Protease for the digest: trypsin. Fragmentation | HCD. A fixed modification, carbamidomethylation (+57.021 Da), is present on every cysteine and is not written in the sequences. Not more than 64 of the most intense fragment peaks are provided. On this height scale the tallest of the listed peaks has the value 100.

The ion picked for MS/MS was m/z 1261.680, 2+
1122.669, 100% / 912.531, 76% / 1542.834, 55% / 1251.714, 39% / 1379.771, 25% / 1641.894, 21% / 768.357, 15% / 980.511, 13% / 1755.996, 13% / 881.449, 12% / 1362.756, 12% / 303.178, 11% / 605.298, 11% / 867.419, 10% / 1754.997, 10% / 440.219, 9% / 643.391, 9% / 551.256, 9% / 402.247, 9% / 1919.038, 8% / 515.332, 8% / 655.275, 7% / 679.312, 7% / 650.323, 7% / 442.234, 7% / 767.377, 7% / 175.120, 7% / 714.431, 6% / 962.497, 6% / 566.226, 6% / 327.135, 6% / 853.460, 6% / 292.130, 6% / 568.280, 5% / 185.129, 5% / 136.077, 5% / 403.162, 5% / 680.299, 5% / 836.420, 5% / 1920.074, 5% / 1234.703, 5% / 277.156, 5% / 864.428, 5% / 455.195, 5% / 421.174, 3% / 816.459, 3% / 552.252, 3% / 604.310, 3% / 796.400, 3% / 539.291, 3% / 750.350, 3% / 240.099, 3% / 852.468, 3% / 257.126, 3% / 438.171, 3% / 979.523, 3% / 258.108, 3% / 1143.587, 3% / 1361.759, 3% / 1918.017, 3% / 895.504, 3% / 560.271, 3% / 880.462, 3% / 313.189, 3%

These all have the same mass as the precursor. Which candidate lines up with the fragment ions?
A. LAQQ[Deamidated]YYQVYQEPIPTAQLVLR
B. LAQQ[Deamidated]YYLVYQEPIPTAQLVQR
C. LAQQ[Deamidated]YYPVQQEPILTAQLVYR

LAQQ[Deamidated]YYLVYQEPIPTAQLVQR, candidate B. The matched b and y ions number 8 for A, 21 for B and 8 for C.

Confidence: 95%
Fragment assignments: 136.077 Y immonium; 175.120 y1; 185.129 b2; 258.108 internal QQ[Deamidated]; 277.156 internal YL; 292.130 internal YQ; 303.178 y2; 313.189 b3; 327.135 internal YY; 402.247 y3; 421.174 internal QQ[Deamidated]Y; 440.219 internal YYL; 442.234 b4; 515.332 y4; 539.291 internal YYLV; 605.298 b5; 643.391 y5; 714.431 y6; 750.350 b6-18; 768.357 b6; 864.428 b7-17; 881.449 b7; 895.504 y8-17; 912.531 y8; 962.497 b8-18; 980.511 b8; 1122.669 y10; 1143.587 b9; 1234.703 y11-17; 1251.714 y11; 1361.759 y12-18; 1362.756 y12-17; 1379.771 y12; 1542.834 y13; 1641.894 y14; 1754.997 y15; 1755.996 y15 isotope